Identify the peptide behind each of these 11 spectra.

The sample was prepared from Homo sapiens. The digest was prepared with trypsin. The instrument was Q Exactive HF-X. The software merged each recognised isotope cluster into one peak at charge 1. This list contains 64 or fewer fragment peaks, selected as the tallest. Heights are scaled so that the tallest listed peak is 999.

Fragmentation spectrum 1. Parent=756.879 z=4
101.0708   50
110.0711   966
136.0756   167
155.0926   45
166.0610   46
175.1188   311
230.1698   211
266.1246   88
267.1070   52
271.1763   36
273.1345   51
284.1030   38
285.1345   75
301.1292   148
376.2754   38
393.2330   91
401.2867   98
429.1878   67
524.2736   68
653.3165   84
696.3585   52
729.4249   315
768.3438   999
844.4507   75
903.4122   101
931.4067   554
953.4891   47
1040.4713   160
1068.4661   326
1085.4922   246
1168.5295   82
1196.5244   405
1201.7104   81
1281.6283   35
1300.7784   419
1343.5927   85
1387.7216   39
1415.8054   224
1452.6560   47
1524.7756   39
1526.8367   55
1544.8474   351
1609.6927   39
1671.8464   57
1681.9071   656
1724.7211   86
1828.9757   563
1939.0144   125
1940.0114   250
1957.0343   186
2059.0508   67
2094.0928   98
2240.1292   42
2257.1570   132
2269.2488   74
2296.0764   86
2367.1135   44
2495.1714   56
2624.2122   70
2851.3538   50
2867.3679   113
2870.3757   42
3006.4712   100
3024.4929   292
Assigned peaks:
- 175.12: y1 +R
- 401.29: y3 +LL
- 729.42: y6 +AQE
- 844.45: y7 +D
- 1201.71: y8 +K(tmt)
- 1300.78: y9 +V
- 1415.81: y10 +D
- 1544.85: y11 +E
- 1681.91: y12 +H
- 1828.98: y13 +F
- 1957.03: y14 +Q
- 2094.09: y15 +H
- 2257.16: y16 +Y
- 393.23: b1 +(tmt)-Y
- 524.27: b2 +M
- 653.32: b3 +E
- 768.34: b4 +D
- 931.41: b5 +Y
- 1068.47: b6 +H
- 1196.52: b7 +Q
- 1343.59: b8 +F
- 1609.69: b10 +HE
- 1724.72: b11 +D
- 2296.08: b14 +VK(tmt)D
- 2367.11: b15 +A
- 2495.17: b16 +Q
- 2624.21: b17 +E
- 271.18: y2-NH3
- 1526.84: y11-H2O
- 1939.01: y14-H2O
- 1940.01: y14-NH3
- 2240.13: y16-NH3
- 903.41: a5
- 1040.47: a6
- 1168.53: a7
- 3024.49: p
- 266.12: HQ internal
- 267.11: HE internal
- 273.13: YH-CO internal
- 285.13: FH internal
- 301.13: YH internal
- 429.19: YHQ internal
- 101.07: imm Q
- 110.07: imm H
- 136.08: imm Y
- 230.17: cleaved tag
First choice: (tmt)-YMEDYHQFHEDVK(tmt)DAQELLR (confident, 99%)
Protein: Periplakin (PPL, O60437); Protein positions: 318-337; Precursor neutral mass: 3023.487 Da

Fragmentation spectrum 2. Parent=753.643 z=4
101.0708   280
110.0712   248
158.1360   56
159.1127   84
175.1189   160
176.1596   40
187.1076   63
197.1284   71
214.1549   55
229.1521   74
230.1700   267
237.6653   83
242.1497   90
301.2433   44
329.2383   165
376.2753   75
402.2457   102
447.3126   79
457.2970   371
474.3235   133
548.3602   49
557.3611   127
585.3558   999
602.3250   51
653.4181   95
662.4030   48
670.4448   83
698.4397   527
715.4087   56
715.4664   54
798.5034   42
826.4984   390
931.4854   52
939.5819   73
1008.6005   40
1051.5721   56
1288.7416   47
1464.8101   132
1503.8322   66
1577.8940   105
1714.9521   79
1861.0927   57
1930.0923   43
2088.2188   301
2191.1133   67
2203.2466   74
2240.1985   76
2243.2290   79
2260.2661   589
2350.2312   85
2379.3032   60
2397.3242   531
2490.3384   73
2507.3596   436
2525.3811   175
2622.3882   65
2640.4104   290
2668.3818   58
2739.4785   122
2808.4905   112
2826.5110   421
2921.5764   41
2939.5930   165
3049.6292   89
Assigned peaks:
- 376.28: y1 +K(tmt)
- 447.31: y2 +A
- 548.36: y3 +T
- 662.40: y4 +N
- 1464.81: b9
- 1577.89: b10 +I
- 1714.95: b11 +H
- 110.07: imm H
- 230.17: cleaved tag
First choice: (tmt)-DGLTDVYNK(tmt)IHMGSC(cam)AENTAK(tmt) (probable, 90%)
Protein: Acetyl-CoA acetyltransferase, mitochondrial (ACAT1, P24752); Protein positions: 182-202; Precursor neutral mass: 3010.543 Da

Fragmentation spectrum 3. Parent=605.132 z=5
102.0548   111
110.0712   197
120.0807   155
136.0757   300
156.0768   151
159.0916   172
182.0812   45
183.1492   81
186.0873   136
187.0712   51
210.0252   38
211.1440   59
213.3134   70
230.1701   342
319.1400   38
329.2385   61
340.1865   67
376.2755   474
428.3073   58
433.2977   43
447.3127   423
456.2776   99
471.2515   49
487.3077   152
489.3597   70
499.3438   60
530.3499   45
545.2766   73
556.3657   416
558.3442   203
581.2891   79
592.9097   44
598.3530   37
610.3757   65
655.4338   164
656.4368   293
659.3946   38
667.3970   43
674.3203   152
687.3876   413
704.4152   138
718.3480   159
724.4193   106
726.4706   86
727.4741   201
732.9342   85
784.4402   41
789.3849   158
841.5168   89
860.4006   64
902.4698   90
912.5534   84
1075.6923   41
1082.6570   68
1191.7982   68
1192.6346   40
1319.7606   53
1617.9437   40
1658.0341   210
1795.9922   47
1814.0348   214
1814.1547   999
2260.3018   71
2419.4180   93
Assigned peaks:
- 376.28: y1 +K(tmt)
- 447.31: y2 +A
- 610.38: y3 +Y
- 667.40: y4 +G
- 724.42: y5 +G
- 487.31: b3 +(tmt)-SLG
- 558.34: b4 +A
- 687.39: b5 +E
- 784.44: b6 +P
- 530.35: a4
- 659.39: a5
- 340.19: EPL internal
- 102.05: imm E
- 136.08: imm Y
- 230.17: cleaved tag
First choice: (tmt)-SLGAEPLEVDLK(tmt)ESGEGQGGYAK(tmt) (probable, 90%)
Protein: NAD(P) transhydrogenase, mitochondrial (NNT, Q13423); Protein positions: 268-290; Precursor neutral mass: 3020.624 Da

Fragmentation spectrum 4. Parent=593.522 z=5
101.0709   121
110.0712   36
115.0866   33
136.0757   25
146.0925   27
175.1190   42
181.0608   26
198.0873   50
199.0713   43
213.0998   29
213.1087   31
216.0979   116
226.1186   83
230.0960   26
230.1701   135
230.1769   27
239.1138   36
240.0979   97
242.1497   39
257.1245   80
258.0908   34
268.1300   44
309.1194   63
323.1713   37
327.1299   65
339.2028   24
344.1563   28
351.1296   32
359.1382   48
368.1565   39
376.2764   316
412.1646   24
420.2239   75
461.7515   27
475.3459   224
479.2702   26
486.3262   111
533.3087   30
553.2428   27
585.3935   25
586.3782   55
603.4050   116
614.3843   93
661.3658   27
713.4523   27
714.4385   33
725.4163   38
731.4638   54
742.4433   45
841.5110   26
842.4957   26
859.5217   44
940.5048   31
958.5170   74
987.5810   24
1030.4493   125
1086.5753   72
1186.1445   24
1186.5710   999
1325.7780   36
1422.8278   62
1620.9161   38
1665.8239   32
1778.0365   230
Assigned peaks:
- 376.28: y1 +K(tmt)
- 475.35: y2 +V
- 603.41: y3 +Q
- 731.46: y4 +Q
- 859.52: y5 +Q
- 987.58: y6 +Q
- 1325.78: y9 +PQL
- 1422.83: y10 +P
- 1620.92: y12 +TP
- 958.52: b6
- 1086.58: b7 +Q
- 585.39: y3-H2O
- 586.38: y3-NH3
- 713.45: y4-H2O
- 714.44: y4-NH3
- 842.50: y5-NH3
- 199.07: b2-H2O
- 327.13: b3-H2O
- 940.50: b6-H2O
- 323.17: PPQ internal
- 339.20: PQL internal
- 344.16: SQQ internal
- 359.14: PC(cam)T internal
- 420.22: PPPQ internal
- 533.31: PPPQL internal
- 553.24: PC(cam)TPP internal
- 614.38: QQK(tmt) internal
- 661.37: PPPQLQ internal
- 742.44: QQQK(tmt) internal
- 101.07: imm Q
- 230.17: cleaved tag
First choice: (ac)-SSQQQK(tmt)QPC(cam)TPPPQLQQQQVK(tmt) (confident, 99%)
Protein: Cornifin-B (SPRR1B, P22528); Protein positions: 2-22; Precursor neutral mass: 2962.574 Da

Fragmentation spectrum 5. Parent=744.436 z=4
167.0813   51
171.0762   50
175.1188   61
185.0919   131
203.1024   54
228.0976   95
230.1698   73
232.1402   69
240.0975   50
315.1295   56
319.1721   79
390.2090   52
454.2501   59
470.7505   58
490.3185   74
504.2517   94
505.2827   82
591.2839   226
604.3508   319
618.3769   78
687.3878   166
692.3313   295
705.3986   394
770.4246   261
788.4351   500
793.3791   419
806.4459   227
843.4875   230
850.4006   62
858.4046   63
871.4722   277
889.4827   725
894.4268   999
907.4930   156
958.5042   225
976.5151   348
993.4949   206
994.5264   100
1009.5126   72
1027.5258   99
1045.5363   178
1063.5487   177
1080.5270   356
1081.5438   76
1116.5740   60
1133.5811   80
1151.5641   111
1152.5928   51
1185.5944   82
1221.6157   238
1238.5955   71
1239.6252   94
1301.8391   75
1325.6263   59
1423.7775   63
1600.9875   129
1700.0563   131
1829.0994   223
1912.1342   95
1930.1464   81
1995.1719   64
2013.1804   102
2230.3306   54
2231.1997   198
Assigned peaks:
- 490.32: y2 +NK(tmt)
- 618.38: y3 +Q
- 843.49: y5 +PQ
- 1301.84: b5
- 1600.99: b8 +EVA
- 1700.06: b9 +V
- 1829.10: b10 +E
- 1930.15: b11 +T
- 1912.13: b11-H2O
- 2013.18: b12-H2O
- 230.17: cleaved tag
First choice: (tmt)-LK(tmt)EK(tmt)DEVAVETTTPQQNK(tmt) (probable, 90%)
Protein: CBP80/20-dependent translation initiation factor (CTIF, O43310); Protein positions: 354-371; Precursor neutral mass: 2973.715 Da

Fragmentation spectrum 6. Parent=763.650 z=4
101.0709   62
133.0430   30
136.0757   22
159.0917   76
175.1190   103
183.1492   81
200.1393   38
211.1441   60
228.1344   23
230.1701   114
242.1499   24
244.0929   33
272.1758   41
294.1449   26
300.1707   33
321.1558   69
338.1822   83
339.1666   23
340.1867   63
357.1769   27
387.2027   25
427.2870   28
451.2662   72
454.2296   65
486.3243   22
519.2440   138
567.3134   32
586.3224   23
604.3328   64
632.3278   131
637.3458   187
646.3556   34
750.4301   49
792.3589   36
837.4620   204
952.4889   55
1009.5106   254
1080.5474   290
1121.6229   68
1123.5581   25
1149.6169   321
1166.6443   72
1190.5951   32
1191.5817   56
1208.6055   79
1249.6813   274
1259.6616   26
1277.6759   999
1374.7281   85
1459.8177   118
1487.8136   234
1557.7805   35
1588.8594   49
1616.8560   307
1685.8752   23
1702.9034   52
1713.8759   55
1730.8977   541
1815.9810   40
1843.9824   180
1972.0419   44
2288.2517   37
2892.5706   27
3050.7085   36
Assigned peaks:
- 175.12: y1 +R
- 338.18: y2 +Y
- 451.27: y3 +I
- 637.35: y4 +W
- 750.43: y5 +I
- 837.46: y6 +S
- 952.49: y7 +D
- 1009.51: y8 +G
- 1080.55: y9 +A
- 1208.61: y10 +Q
- 519.24: b2 +(tmt)-C(cam)E
- 632.33: b3 +I
- 792.36: b4 +C(cam)
- 1149.62: b5 +K(tmt)
- 1277.68: b6 +Q
- 1374.73: b7 +P
- 1487.81: b8 +L
- 1616.86: b9 +E
- 1730.90: b10 +N
- 1843.98: b11 +L
- 1972.04: b12 +Q
- 321.16: y2-NH3
- 1190.60: y10-H2O
- 1191.58: y10-NH3
- 1121.62: y17-H2O++
- 1259.66: b6-H2O
- 1713.88: b10-NH3
- 604.33: a3
- 1249.68: a6
- 1459.82: a8
- 1588.86: a9
- 1702.90: a10
- 1815.98: a11
- 183.15: PL-CO internal
- 200.14: NL-CO internal
- 211.14: PL internal
- 228.13: NL internal
- 242.15: LQ internal
- 244.09: EN internal
- 272.18: IW-CO internal
- 300.17: IW internal
- 339.17: LEN-H2O internal
- 340.19: PLE internal
- 357.18: LEN internal
- 387.20: SIW internal
- 454.23: PLEN internal
- 486.32: K(tmt)Q internal
- 567.31: PLENL internal
- 646.36: C(cam)K(tmt)Q internal
- 101.07: imm Q
- 133.04: imm C(cam)
- 136.08: imm Y
- 159.09: imm W
- 230.17: cleaved tag
First choice: (tmt)-C(cam)EIC(cam)K(tmt)QPLENLQAGDSIWIYR (confident, 99%)
Protein: Sciellin (SCEL, O95171); Protein positions: 650-670; Precursor neutral mass: 3050.571 Da

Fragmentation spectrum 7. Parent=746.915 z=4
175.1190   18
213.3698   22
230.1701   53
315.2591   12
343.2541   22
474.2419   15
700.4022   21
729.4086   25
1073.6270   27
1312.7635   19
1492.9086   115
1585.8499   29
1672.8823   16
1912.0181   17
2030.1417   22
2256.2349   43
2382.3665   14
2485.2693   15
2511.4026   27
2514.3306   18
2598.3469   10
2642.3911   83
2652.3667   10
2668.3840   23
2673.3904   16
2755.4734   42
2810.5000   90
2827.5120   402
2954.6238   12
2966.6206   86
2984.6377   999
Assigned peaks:
- 175.12: y1 +R
- 474.24: y4 +QGN
- 1073.63: y7 +LK(tmt)E
- 1585.85: y12
- 1672.88: y13 +S
- 2030.14: y14 +K(tmt)
- 2256.23: y16 +PE
- 2514.33: y20
- 2642.39: y22 +GA
- 343.25: b1 +(tmt)-L
- 729.41: b7
- 1312.76: b10 +PEK(tmt)
- 700.40: b11++ +S
- 1912.02: b16
- 2382.37: b18 +LK(tmt)
- 2511.40: b19 +E
- 315.26: a1
- 2984.64: p
- 230.17: cleaved tag
First choice: (tmt)-LGAGGGSPEK(tmt)SPSAQELK(tmt)EQGNR (probable, 90%)
Protein: E3 ubiquitin-protein ligase CHIP (STUB1, Q9UNE7); Protein positions: 13-35; Precursor neutral mass: 2983.631 Da

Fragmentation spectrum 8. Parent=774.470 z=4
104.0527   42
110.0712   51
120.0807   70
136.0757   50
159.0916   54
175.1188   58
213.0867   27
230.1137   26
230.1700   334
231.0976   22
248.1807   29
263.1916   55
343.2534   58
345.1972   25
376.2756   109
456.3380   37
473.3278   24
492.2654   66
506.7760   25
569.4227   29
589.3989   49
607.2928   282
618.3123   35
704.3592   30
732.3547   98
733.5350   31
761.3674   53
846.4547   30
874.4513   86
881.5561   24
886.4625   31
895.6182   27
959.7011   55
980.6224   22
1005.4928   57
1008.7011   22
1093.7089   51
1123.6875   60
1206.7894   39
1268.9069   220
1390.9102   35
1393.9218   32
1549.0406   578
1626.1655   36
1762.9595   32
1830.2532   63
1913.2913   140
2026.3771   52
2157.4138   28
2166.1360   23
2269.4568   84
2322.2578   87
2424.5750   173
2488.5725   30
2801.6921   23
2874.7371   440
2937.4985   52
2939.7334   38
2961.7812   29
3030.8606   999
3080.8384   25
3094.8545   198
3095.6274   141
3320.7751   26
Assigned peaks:
- 376.28: y1 +K(tmt)
- 733.54: y2 +K(tmt)
- 959.70: y4 +LL
- 1268.91: y7 +PLV
- 1626.17: y8 +K(tmt)
- 1830.25: y10 +GF
- 2488.57: y16
- 492.27: b2 +(tmt)-FD
- 607.29: b3 +D
- 761.37: b5 +PG
- 874.45: b6 +L
- 1005.49: b7 +M
- 1913.29: y11-CH4SO
- 2026.38: y12-CH4SO
- 2157.41: y13-CH4SO
- 2424.58: y16-CH4SO
- 1762.96: b12-CH4SO
- 846.45: a6
- 3094.85: p
- 104.05: imm M
- 120.08: imm F
- 230.17: cleaved tag
First choice: (tmt)-FDDPGLMLM(ox)GFK(tmt)PLVLLK(tmt)K(tmt) (probable, 95%)
Protein: X-ray repair cross-complementing protein 6 (XRCC6, P12956); Protein positions: 340-358; Precursor neutral mass: 3093.851 Da

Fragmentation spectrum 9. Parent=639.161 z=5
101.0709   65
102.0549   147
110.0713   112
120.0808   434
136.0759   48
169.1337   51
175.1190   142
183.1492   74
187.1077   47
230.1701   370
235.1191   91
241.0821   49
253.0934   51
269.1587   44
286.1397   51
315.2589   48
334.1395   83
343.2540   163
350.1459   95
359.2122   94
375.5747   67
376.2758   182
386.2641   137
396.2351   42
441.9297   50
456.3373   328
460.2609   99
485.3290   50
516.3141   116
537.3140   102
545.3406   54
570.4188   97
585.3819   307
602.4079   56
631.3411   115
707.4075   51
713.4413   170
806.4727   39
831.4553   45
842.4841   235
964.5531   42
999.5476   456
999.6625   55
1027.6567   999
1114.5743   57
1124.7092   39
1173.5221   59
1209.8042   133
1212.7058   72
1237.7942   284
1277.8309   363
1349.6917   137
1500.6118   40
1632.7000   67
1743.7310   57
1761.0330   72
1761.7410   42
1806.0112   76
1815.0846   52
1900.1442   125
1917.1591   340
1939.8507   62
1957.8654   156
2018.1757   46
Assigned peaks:
- 175.12: y1 +R
- 516.31: y4 +EVL
- 631.34: y5 +D
- 831.46: y7 +TV
- 999.55: y9 +PA
- 1114.57: y10 +D
- 343.25: b1 +(tmt)-L
- 456.34: b2 +L
- 585.38: b3 +E
- 713.44: b4 +Q
- 842.48: b5 +E
- 315.26: a1
- 286.14: ADV internal
- 334.14: FAD internal
- 350.15: PHD internal
- 570.42: IVK(tmt) internal
- 707.41: K(tmt)PHD internal
- 101.07: imm Q
- 102.05: imm E
- 110.07: imm H
- 120.08: imm F
- 230.17: cleaved tag
First choice: (tmt)-LLEQEFADVIVK(tmt)PHDPATVDEVLR (probable, 90%)
Protein: Cornulin (CRNN, Q9UBG3); Protein positions: 36-59; Precursor neutral mass: 3190.769 Da

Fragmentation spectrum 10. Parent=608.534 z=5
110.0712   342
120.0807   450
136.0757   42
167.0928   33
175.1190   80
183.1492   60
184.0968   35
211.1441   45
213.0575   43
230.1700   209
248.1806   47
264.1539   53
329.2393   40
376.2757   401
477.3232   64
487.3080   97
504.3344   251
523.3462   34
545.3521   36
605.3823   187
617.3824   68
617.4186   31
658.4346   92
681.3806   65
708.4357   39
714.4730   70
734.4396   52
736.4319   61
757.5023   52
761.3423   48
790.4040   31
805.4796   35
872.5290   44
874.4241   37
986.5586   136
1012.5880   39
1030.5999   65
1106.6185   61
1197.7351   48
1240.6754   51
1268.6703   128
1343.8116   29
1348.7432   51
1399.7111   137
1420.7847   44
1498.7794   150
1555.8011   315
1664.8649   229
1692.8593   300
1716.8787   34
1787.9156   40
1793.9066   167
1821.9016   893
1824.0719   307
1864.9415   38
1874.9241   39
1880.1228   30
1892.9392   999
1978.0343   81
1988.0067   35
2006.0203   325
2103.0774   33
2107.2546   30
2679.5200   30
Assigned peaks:
- 376.28: y1 +K(tmt)
- 504.33: y2 +Q
- 605.38: y3 +T
- 1268.67: b7
- 1399.71: b8 +M
- 1498.78: b9 +V
- 1555.80: b10 +G
- 1692.86: b11 +H
- 1821.90: b12 +E
- 1892.94: b13 +A
- 2006.02: b14 +L
- 2103.08: b15 +P
- 487.31: y2-NH3
- 734.44: y4-H2O
- 805.48: y5-H2O
- 1874.92: b13-H2O
- 1988.01: b14-H2O
- 1240.68: a7
- 1664.86: a11
- 1793.91: a12
- 1864.94: a13
- 1978.03: a14
- 183.15: LP-CO internal
- 211.14: LP internal
- 110.07: imm H
- 120.08: imm F
- 230.17: cleaved tag
First choice: (tmt)-K(tmt)GETFSC(cam)MVGHEALPLAFTQK(tmt) (confident, 99%)
Precursor neutral mass: 3037.634 Da

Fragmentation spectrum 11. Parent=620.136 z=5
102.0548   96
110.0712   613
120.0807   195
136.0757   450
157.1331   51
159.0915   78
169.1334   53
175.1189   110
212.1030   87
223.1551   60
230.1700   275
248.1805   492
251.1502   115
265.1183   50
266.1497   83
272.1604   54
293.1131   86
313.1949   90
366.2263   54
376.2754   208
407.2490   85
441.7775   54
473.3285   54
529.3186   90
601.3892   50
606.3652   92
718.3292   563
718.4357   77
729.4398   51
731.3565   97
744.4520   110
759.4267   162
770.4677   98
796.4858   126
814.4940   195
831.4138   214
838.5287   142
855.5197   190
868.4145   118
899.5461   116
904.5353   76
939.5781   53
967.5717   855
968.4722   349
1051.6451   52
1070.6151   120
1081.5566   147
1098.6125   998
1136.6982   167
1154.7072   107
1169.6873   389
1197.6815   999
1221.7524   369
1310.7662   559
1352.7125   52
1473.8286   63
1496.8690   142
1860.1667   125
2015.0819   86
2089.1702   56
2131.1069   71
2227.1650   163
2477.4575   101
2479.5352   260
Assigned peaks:
- 175.12: y1 +R
- 718.33: y6
- 831.41: y7 +L
- 968.47: y8 +H
- 1081.56: y9 +I
- 1352.71: y12 +SAI
- 838.53: b3 +(tmt)-NK(tmt)H
- 967.57: b4 +E
- 1098.61: b5 +M
- 1197.68: b6 +V
- 1310.77: b7 +I
- 1473.83: b8 +Y
- 939.58: a4
- 1070.62: a5
- 1169.69: a6
- 212.10: PN internal
- 223.16: IH-CO internal
- 251.15: IH internal
- 265.12: YE-CO internal
- 272.16: SAI internal
- 293.11: YE internal
- 102.05: imm E
- 110.07: imm H
- 136.08: imm Y
- 230.17: cleaved tag
First choice: (tmt)-NK(tmt)HEMVIYEAASAIIHLPNC(cam)TAR (confident, 99%)
Protein: Coatomer subunit gamma-2 (COPG2, Q9UBF2); Protein positions: 261-283; Precursor neutral mass: 3095.644 Da